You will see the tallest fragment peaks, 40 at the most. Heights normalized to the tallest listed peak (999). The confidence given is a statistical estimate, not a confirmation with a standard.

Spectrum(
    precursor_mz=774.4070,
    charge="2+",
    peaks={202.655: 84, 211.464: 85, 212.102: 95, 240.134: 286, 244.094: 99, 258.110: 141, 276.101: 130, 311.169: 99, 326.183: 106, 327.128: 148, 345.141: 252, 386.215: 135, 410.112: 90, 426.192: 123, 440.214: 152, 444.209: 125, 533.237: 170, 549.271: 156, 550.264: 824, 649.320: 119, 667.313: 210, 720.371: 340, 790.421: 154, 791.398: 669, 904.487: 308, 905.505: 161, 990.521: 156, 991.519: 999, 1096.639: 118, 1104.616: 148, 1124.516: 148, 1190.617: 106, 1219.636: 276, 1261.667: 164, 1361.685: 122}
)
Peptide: VSAADISLAAVPYRN[+0.9840] [95%]
Elemental formula: C68H110N18O23
Share of listed intensity explained: 67%
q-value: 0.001
Source protein: Phycobilisome rod-core linker polypeptide CpcG (cpcG, Q05238)
Protein positions: 234-248
Measured neutral mass: 1546.799 Da
Fragment assignments: y9 991.519; y4 550.264; y7 791.398; y6 720.371; y8 904.487; b3-H2O 240.134; y11 1219.636; internal-SAAD 345.141; y4-NH3 533.237; y10 1104.616; internal-AAD 258.110; b5 444.209; b5-H2O 426.192; y13 1361.685; y5 649.320; b4-H2O 311.169

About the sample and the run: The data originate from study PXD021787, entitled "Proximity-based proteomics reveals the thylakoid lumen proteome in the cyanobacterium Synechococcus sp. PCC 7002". Species listed for the study: Synechococcus sp. and Picosynechococcus sp. PCC 7002. Sample details: strain: PCC 7002; material: cells; medium: A+ medium, 37 °C, continuous light; treatment: biotin-phenol 2.5 mM 30 min then H2O2 10 mM 1 min (APEX2 labelling); extract: streptavidin enrichment of biotinylated proteins, on-bead trypsin digest. Proteins were subjected to digestion with trypsin. Spectra from Q Exactive HF-X. Where isotope peaks gave a fragment's charge, it was converted to its singly charged m/z.